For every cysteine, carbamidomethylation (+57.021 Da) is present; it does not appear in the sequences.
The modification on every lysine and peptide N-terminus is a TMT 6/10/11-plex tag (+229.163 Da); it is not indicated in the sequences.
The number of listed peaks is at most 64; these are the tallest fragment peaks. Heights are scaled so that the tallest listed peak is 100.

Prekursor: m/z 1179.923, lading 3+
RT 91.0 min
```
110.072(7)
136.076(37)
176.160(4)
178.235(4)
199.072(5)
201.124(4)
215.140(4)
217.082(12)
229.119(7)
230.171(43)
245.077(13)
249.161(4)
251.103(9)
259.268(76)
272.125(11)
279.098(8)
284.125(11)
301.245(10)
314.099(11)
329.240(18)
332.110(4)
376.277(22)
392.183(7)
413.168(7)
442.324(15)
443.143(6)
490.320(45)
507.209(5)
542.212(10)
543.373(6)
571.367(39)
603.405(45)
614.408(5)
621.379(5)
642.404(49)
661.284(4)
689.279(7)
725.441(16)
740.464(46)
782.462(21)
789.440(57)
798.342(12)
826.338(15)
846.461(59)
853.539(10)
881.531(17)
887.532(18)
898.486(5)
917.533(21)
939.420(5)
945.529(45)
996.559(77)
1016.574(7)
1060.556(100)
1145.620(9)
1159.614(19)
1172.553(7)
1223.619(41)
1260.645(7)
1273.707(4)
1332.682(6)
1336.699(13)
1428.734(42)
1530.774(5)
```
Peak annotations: y_1 +K (376.28) | y_2 +N (490.32) | y_3 +L (603.41) | y_4 +H (740.46) | y_5 +F (887.53) | y_6 +E (1016.57) | y_7 +E (1145.62) | y_8 +D (1260.65) | y_10 +PA (1428.73) | b_1 +V (329.24) | b_2 +L (442.32) | b_3 +E (571.37) | b_4 +A (642.40) | b_5 +M(ox) (789.44) | b_6 +G (846.46) | b_7 +V (945.53) | b_8 +D (1060.56) | b_9 +Y (1223.62) | b_10 +I (1336.70) | b_5-CH4SO (725.44) | b_6-CH4SO (782.46) | b_7-CH4SO (881.53) | b_8-CH4SO (996.56) | a_1 (301.25) | a_3 (543.37) | a_4 (614.41) | a_7 (917.53) | int. ES-H2O (199.07) | int. ID-CO (201.12) | int. LT (215.14) | int. ES (217.08) | int. ID (229.12) | int. DE (245.08) | int. DY-CO (251.10) | int. GVD (272.13) | int. DY (279.10) | int. PAD (284.13) | int. DES-H2O (314.10) | int. DES (332.11) | int. DYI (392.18) | int. PADE (413.17) | int. DYID (507.21) | int. PADEE (542.21) | int. PADEEF (689.28) | immonium H (110.07) | immonium Y (136.08) | whole tag (230.17)
Likeliest peptide: VLEAM(ox)GVDYIDESEVLTPADEEFHLNK
ID confidence: almost certain, 99%
Elemental formula: C151[13C]8H247N33[15N]2O53S | Bonds covered: 19 of 26 | Observed mass: 3536.747 Da | Residues whose order the peaks leave open: D11-T17, P18-A19

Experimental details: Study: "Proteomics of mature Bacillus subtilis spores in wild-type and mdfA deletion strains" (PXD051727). Sample organism: Bacillus subtilis PY79. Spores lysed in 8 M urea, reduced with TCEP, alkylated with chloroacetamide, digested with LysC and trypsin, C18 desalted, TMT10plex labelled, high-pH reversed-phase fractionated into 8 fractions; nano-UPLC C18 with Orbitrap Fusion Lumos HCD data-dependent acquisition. The sample: strain: PY79; material: mature spores; extract: high pH reversed-phase peptide fraction; fraction: 1. Protease: trypsin.